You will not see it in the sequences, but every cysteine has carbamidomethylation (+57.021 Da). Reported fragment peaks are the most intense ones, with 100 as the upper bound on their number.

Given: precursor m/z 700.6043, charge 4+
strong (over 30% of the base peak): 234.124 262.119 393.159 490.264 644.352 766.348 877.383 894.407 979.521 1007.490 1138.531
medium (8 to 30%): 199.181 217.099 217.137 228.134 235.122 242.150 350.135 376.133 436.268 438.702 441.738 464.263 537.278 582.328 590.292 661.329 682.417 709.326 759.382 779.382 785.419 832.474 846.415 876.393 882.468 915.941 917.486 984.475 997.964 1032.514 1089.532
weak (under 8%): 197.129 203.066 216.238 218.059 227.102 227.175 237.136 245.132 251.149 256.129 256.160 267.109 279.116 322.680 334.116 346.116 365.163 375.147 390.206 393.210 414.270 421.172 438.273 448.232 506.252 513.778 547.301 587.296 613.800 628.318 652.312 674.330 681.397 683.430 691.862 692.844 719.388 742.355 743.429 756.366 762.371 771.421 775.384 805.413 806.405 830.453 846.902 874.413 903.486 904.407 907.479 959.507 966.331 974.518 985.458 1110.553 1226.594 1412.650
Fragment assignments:
448.232,y3 +WSR
547.301,y4 +V
644.352,y5 +P
322.680,y5^2
743.429,y6 +V
830.453,y7 +S
917.486,y8 +S
1032.514,y9 +D
1089.532,y10 +G
1226.594,y11 +H
613.800,y11^2
1412.650,y13 +GE
756.366,y14^2 +V
915.941,y17^2 +GYV
984.475,y18^2 +H
779.382,y22^3
228.134,b2 +LN
464.263,b4 +VH
719.388,b7 +PSA
832.474,b8 +I
513.778,b10^2 +HG
628.318,b18^3
436.268,a4
Ranking: {"LNVHPSAIHGYVVGEHGDSSVPVWSR": "confident"}
Mods: none
Molecular formula: C125H187N37O37
Monoisotopic mass: 2798.3889 Da
Precursor error: -0.3 ppm
Explained intensity: 17%
Backbone bonds with an ion: 17 of 25
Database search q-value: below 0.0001
Observed mass: 2798.388 Da

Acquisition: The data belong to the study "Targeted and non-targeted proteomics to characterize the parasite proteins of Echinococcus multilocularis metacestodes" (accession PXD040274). The material is from Echinococcus multilocularis. Conditions of this sample: material: metacestode vesicle tissue; method: nanoLC C18, Q Exactive, data-dependent label-free. Enzymatic digestion was performed using trypsin. Fragmentation type: HCD.